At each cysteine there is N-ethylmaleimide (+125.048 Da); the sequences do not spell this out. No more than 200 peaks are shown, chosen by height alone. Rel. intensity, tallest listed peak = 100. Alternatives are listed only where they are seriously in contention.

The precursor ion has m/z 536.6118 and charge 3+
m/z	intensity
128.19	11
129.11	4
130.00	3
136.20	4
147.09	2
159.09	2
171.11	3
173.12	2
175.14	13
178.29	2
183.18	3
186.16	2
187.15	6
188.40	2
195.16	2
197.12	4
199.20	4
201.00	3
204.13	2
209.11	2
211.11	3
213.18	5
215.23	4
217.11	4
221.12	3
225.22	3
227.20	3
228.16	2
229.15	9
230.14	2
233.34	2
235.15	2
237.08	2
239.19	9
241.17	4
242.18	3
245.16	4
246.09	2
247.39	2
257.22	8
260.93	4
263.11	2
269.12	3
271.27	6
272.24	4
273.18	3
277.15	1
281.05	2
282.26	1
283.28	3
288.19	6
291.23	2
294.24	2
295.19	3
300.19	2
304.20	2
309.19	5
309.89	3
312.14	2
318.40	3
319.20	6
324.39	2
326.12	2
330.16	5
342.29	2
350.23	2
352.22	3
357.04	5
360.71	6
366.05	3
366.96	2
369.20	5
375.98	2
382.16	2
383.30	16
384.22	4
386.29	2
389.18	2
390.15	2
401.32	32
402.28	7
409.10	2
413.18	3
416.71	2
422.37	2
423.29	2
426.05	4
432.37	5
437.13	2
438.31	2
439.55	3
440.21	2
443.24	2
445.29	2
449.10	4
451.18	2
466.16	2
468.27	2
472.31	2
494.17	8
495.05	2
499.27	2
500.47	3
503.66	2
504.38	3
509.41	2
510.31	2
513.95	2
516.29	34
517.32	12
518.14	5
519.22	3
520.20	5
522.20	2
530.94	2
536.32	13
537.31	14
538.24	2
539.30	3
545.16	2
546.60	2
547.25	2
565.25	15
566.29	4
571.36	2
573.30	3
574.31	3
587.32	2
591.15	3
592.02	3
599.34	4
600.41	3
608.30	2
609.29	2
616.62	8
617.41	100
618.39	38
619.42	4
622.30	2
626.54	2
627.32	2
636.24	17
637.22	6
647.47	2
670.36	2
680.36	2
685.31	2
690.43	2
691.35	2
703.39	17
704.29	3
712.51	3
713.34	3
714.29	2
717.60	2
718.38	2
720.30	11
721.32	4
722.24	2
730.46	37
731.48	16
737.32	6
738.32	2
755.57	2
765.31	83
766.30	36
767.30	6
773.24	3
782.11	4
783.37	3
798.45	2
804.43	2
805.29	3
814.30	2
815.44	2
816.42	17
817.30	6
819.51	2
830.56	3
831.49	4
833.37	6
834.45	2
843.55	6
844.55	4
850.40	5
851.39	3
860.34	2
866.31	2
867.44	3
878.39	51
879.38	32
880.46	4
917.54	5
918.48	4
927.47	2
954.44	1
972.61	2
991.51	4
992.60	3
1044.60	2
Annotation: 617.41 y5, 765.31 b6, 878.39 b7, 618.39 y5 13C, 730.46 y6, 766.30 b6 13C, 516.29 y4, 401.32 y3, 879.38 b7 13C, 636.24 b5, 731.48 y6 13C, 383.30 b6²⁺ or y3-H2O, 565.25 b4, 175.14 y1, 517.32 y4 13C, 494.17 b3, 402.28 y3 13C, 288.19 y2, 637.22 b5 13C, 843.55 y7, 991.51 b8, 566.29 b4 13C, 844.55 y7 13C, 992.60 b8 13C, 495.05 b3 13C
Peptide: CQHAAEIITDLLR (high, 99%)
Modified residues: only the fixed ones | Formula: C69H114N20O22S | Theoretical neutral mass: 1606.8137 Da | Precursor mass error: -0.1 ppm | Residues the ladder does not order: C1-H3

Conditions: The study covers Homo sapiens and Mus musculus. Conditions of this sample: extract: in-gel tryptic digest. Protease for the digest: trypsin. Fragmentation: HCD; instrument: Orbitrap Fusion Lumos. MS2 resolution: low (0.5 m/z tolerance).